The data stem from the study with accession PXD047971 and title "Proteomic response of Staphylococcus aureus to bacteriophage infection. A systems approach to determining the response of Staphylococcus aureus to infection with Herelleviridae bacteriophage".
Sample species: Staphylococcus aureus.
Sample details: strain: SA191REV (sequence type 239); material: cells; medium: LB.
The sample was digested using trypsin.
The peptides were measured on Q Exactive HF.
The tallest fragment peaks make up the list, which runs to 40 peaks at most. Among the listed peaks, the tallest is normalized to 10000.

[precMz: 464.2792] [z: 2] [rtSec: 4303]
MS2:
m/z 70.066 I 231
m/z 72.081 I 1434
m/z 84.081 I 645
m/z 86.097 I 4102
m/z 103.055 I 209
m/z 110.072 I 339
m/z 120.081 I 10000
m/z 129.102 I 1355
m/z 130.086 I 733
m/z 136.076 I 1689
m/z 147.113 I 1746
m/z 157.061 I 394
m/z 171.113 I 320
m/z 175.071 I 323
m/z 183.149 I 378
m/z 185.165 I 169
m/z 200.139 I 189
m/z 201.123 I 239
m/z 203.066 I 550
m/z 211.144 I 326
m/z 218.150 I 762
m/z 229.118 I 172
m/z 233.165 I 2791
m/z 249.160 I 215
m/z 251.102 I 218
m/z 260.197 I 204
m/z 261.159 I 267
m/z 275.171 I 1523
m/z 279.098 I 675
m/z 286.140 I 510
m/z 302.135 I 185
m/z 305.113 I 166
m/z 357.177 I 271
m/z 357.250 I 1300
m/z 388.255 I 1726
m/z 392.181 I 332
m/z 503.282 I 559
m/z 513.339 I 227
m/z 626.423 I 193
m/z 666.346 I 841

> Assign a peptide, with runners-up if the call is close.
SDVLGVPLK [almost certain]

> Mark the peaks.
y1 147.113, y2 260.197, y3 357.250, y5 513.339, y6 626.423, b2 203.066, b3 302.135, y1-H2O 129.102, y1-NH3 130.086, a2 175.071, immonium P 70.066, immonium V 72.081, immonium K-NH3 84.081, immonium L/I 86.097

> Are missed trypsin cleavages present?
Count: 0.

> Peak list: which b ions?
b2 and b3.